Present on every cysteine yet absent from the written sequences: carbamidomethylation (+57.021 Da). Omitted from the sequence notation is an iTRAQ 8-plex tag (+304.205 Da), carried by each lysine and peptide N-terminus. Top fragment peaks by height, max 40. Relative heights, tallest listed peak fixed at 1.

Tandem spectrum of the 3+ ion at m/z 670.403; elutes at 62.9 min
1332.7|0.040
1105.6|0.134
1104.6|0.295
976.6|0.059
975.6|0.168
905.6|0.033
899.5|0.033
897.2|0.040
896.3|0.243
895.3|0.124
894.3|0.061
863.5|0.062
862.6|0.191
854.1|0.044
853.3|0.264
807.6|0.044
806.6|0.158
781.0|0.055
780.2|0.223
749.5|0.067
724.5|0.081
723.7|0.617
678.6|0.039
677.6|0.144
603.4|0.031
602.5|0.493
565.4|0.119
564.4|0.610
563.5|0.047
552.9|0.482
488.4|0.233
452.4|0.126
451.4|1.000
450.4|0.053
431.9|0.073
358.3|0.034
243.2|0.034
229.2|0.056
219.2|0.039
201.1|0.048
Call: SVEELLEVELLK, firm
Modified residues: only the fixed ones
Chemical formula: C77[13C]14H157N19[15N]2O28
Monoisotopic mass: 2008.1917 Da
Share of listed intensity explained: 81%
Backbone bonds with an ion: 8 of 11
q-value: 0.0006
From protein: Kinectin 1 (Ktn1, A0A8I6A4W2)
Location: 814-825
Neutral mass: 2008.187 Da
Residues the ladder does not order: S1-E4
Peaks accounted for:
451.4: y1
723.7: b10^2
564.4: y2
602.5: b8^2
552.9: b7^2
1104.6: b7
488.4: b6^2
780.2: b11^2
862.6: b5
975.6: b6
806.6: y4
677.6: y3
1105.6: b7 iso1
452.4: y1 iso1
565.4: y2 iso1
431.9: b5^2
749.5: b4
863.5: b5 iso1
976.6: b6 iso1
807.6: y4 iso1
1332.7: b9
678.6: y3 iso1
905.6: y5

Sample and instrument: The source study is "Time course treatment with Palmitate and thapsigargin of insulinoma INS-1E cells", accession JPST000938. Organism(s): Rattus rattus. Sample conditions: material: INS-1E insulinoma cells; strain: INS-1E. Protease used: trypsin. The peptide ions were fragmented by CID; the mass spectrometer was LTQ Orbitrap Velos. Fragment tolerance: 0.5 m/z.